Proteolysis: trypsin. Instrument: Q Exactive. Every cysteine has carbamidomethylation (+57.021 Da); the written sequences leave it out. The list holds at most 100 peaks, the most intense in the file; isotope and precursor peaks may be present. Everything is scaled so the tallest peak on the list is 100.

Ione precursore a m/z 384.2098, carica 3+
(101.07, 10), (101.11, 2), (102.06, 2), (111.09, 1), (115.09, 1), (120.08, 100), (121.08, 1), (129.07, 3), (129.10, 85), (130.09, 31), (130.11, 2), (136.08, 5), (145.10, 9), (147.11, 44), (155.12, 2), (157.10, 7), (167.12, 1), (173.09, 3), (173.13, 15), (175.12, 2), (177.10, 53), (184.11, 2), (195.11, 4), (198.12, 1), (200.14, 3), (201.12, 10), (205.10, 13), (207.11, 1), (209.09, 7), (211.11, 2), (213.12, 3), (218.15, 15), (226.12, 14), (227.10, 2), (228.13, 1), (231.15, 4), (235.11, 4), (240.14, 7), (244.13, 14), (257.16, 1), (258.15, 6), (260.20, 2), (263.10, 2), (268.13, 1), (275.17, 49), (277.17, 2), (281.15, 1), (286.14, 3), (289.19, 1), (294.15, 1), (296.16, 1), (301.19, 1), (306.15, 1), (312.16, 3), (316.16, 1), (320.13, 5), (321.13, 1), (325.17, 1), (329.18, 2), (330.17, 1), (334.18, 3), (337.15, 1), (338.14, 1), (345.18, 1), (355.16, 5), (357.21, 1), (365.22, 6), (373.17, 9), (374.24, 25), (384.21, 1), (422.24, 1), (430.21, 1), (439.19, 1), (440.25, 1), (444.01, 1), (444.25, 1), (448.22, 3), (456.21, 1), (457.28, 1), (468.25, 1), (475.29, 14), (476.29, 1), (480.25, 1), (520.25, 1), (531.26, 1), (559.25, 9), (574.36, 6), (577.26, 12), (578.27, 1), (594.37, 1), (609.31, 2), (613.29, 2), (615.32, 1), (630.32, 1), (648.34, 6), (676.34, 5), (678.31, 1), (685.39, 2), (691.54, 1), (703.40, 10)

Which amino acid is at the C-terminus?
Lysine, K.

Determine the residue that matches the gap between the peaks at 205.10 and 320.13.
The gap amounts to 115.03; the matching residue is aspartate (D) at residue mass 115.03.

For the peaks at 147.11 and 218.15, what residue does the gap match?
Here the gap is 71.04, a match for alanine (A) with its residue mass of 71.04.

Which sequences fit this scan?
GFDKEVTVGAK
Match confidence: almost certain, 99%

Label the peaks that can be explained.
147.11 [y1], 218.15 [y2], 275.17 [y3], 374.24 [y4], 475.29 [y5], 574.36 [y6], 703.40 [y7], 205.10 [b2], 320.13 [b3], 448.22 [b4], 577.26 [b5], 676.34 [b6], 129.10 [y1-H2O], 130.09 [y1-NH3], 200.14 [y2-H2O], 201.12 [y2-NH3], 257.16 [y3-H2O], 258.15 [y3-NH3], 357.21 [y4-NH3], 457.28 [y5-H2O], 685.39 [y7-H2O], 430.21 [b4-H2O], 559.25 [b5-H2O], 177.10 [a2], 648.34 [a6], 384.21 [parent(3+)], 101.07 [internal GA-CO], 129.07 [internal GA], 157.10 [internal VG], 228.13 [internal VGA], 235.11 [internal FD-CO], 244.13 [internal DK], 263.10 [internal FD], 312.16 [internal EVT-H2O], 329.18 [internal TVGA], 330.17 [internal EVT], 355.16 [internal DKE-H2O], 373.17 [internal DKE], 520.25 [internal FDKE], 101.11 [immonium K], 102.06 [immonium E], 120.08 [immonium F], 121.08 [immonium F isotope], 130.11 [y1-H2O isotope], 321.13 [b3 isotope], 476.29 [y5 isotope], 578.27 [b5 isotope]

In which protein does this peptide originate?
Large ribosomal subunit protein uL3 (rplC, A0AA87NT12, Treponema medium), residues 83 to 93.

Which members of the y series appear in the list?
y1, y2, y3, y4, y5, y6 and y7.

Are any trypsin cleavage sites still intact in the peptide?
1, located after K4.

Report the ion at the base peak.
The ion observed at m/z 120.08 is immonium F. It represents the immonium ion of phenylalanine.